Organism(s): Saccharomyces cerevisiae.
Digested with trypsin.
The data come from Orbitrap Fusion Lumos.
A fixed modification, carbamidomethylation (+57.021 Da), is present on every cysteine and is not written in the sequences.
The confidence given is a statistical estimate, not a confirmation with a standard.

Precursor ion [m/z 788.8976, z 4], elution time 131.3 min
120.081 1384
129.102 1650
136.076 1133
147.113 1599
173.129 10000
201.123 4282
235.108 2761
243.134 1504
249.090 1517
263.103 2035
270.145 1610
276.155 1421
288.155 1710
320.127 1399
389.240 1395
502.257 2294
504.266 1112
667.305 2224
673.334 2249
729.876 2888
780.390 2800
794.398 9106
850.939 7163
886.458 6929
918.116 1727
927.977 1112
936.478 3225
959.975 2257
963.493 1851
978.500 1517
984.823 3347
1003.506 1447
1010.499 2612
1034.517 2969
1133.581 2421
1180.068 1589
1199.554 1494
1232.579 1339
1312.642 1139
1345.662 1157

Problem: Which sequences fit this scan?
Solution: SLSINEKDFVTM(ox)AIEIINDIRDDDIEK
P(correct): 99%
Close rivals: none

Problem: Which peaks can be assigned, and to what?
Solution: a2 at 173.13; y13^2 at 794.40; y14^2 at 850.94; y15^2 at 886.46; b2 at 201.12; y25^3 at 984.82; b9 at 1034.52; y12^2 at 729.88; DF-28 internal at 235.11; y17^2 at 1010.50; b10 at 1133.58; y8^2 at 502.26; y16^2 at 959.98; y11^2 at 673.33; DF internal at 263.10; y23^3 at 918.12; b3 at 288.16; y1-18 at 129.10; b3-18 at 270.15; y1 at 147.11; TM(ox) internal at 249.09; y17-64^2 at 978.50; IE internal at 243.13; y8 at 1003.51; y2 at 276.16; TM(ox)A internal at 320.13; y3 at 389.24; imm F at 120.08; y10 at 1232.58; y11 at 1345.66; y4 at 504.27; y16-64^2 at 927.98

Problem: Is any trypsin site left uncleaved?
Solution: Yes: after K7 and R21 (2 in all).